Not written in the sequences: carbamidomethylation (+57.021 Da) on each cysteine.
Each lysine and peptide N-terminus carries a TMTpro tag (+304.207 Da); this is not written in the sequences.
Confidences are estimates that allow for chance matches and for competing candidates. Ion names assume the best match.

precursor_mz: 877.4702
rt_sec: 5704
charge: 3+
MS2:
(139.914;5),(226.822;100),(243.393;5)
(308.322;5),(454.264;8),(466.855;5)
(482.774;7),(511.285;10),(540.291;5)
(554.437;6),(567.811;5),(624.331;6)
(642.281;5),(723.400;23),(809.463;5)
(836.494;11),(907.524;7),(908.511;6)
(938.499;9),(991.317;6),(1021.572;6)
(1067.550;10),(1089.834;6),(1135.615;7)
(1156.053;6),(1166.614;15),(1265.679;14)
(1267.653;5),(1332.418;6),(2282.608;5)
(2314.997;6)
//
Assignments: 624.331 [b3] | 723.400 [b4] | 809.463 [y7] | 836.494 [b5] | 907.524 [b6] | 938.499 [y8] | 1021.572 [b8] | 1067.550 [y9] | 1135.615 [b10] | 1166.614 [y10] | 1265.679 [y11]
Interpretation: DGFVIAGGGGMVVVEELEHALAR 99%
Elemental formula: C110[13C]7H189N29[15N]2O35S; Explained intensity: 35%; Cleavages seen: 11 of 22; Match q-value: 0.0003; Observed mass: 2629.389 Da

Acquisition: The digestion used trypsin. The spectra were recorded on Orbitrap Fusion Lumos.